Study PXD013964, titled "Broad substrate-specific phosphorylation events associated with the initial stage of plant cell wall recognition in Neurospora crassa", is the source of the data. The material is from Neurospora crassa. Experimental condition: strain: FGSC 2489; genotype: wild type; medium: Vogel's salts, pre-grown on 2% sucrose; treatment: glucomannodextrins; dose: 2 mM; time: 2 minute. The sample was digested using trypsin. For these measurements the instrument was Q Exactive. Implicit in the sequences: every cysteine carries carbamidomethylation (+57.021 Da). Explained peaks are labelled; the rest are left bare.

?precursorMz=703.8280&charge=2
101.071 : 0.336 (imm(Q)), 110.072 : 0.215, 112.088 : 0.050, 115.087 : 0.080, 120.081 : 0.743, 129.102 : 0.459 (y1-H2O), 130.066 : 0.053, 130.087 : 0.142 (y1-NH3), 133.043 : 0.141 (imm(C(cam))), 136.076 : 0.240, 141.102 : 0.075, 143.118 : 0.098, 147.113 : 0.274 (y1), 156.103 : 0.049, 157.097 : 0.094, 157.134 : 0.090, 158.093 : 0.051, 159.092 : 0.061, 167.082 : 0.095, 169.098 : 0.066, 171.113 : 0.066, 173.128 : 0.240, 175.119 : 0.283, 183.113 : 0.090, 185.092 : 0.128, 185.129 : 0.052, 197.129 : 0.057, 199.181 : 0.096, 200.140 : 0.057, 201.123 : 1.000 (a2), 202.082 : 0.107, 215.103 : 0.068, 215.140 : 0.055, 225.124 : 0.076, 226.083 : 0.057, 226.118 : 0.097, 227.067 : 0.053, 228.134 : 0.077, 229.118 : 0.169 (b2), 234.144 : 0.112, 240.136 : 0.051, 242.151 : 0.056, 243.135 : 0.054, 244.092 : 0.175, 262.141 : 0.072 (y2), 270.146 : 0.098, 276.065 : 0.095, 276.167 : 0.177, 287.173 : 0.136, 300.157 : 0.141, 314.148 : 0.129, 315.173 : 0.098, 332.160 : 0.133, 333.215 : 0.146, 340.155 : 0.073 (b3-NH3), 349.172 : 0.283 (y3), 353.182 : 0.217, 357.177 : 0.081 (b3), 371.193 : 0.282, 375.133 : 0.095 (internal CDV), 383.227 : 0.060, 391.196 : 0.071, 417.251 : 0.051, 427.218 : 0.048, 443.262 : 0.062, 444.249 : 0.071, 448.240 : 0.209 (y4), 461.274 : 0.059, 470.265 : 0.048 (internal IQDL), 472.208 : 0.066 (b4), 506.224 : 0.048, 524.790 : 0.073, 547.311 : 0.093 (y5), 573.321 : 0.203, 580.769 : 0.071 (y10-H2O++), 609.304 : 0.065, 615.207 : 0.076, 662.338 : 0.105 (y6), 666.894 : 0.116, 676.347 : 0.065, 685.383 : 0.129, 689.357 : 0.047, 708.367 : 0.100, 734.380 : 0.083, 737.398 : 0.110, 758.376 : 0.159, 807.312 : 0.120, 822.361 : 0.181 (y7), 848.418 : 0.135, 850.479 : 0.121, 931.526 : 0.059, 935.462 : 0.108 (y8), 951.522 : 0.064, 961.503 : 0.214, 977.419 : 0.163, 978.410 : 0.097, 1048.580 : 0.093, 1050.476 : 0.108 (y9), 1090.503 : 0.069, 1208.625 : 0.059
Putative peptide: DIQDLCDVVSDK, probability 0.99
PTMs: only the fixed ones
Chemical formula: C57H95N15O24S
Intensity explained: 32%
Bonds covered: 10 of 11
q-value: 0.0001
Species: Neurospora crassa
Precursor neutral mass: 1405.641 Da